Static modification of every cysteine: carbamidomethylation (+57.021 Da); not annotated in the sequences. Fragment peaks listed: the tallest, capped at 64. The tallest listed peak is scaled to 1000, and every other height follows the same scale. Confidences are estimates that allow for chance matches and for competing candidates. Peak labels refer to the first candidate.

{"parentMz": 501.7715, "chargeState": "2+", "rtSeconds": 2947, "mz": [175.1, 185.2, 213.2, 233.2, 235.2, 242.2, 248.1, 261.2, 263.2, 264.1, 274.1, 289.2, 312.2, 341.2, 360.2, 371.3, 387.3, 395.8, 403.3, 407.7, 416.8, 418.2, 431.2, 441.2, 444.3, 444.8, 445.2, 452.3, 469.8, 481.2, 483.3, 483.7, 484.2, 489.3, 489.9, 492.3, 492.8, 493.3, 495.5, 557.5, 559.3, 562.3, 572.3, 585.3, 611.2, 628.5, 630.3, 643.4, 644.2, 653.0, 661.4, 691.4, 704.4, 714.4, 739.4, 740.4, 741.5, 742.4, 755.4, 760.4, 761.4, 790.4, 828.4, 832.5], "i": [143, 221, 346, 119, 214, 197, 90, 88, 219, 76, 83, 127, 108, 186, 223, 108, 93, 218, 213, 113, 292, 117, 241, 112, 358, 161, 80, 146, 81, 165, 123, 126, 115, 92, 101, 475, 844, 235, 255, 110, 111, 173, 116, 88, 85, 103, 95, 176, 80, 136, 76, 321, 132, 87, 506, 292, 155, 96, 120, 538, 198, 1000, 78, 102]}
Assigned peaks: y1 = 175.1, y2 = 289.2, y3 = 360.2, y4 = 431.2, y5 = 562.3, y6 = 691.4, y7 = 790.4, y7(2+) = 395.8, b2 = 213.2, b3 = 312.2, b4 = 441.2, b5 = 572.3, b6 = 643.4, b7 = 714.4, b8 = 828.4, a2 = 185.2, precursor-H2O(2+) = 492.8, b6 iso1 = 644.2
Assignment: LVVEMAANR (99%)
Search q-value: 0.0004 | Protein: Myosin motor domain-containing protein (AB1Y20_003988, A0AB34J8H1) | Residues: 1160-1168 | Species: Prymnesium parvum

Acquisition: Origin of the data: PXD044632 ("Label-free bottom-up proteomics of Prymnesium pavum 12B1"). Material from Prymnesium parvum was analysed. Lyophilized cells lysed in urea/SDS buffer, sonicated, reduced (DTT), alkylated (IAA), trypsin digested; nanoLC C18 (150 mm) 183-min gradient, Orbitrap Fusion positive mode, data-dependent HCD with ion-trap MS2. Sample conditions: strain: 12B1; material: lyophilized cell pellet; extract: tryptic peptides (urea/SDS lysate). Digestion of the proteins employed trypsin. Spectra from Orbitrap Fusion, fragmentation method CID. The fragment scans are low resolution (about ±0.5 m/z).